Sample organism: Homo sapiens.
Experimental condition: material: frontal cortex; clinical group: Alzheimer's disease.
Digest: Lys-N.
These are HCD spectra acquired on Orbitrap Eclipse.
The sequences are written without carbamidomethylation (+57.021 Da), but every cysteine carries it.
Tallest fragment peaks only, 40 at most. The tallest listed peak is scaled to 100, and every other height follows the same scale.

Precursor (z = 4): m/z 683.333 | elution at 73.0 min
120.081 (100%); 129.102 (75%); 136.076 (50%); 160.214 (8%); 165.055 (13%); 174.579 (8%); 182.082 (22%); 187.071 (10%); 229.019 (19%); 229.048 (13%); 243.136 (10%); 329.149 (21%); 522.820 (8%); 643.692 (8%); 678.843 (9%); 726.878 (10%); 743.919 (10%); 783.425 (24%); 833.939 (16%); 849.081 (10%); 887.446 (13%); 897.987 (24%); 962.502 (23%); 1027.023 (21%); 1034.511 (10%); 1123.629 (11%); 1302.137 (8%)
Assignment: KTKPIWTRNPDDITQEEYGEFY
Reliability: good, 90%
Alternatives: -
Theoretical neutral mass: 2729.2973 Da
Explained peaks:
120.081 (100%) "imm F"; 129.102 (75%) "n/a"; 136.076 (50%) "imm Y"; 160.214 (8%) "n/a"; 165.055 (13%) "n/a"; 174.579 (8%) "n/a"; 182.082 (22%) "y1"; 187.071 (10%) "internal GE"; 229.019 (19%) "n/a"; 229.048 (13%) "n/a"; 243.136 (10%) "n/a"; 329.149 (21%) "y2"; 522.820 (8%) "n/a"; 643.692 (8%) "n/a"; 678.843 (9%) "n/a"; 726.878 (10%) "b12++"; 743.919 (10%) "n/a"; 783.425 (24%) "b13++"; 833.939 (16%) "b14++"; 849.081 (10%) "n/a"; 887.446 (13%) "n/a"; 897.987 (24%) "b15++"; 962.502 (23%) "b16++"; 1027.023 (21%) "b17++"; 1034.511 (10%) "n/a"; 1123.629 (11%) "n/a"; 1302.137 (8%) "n/a"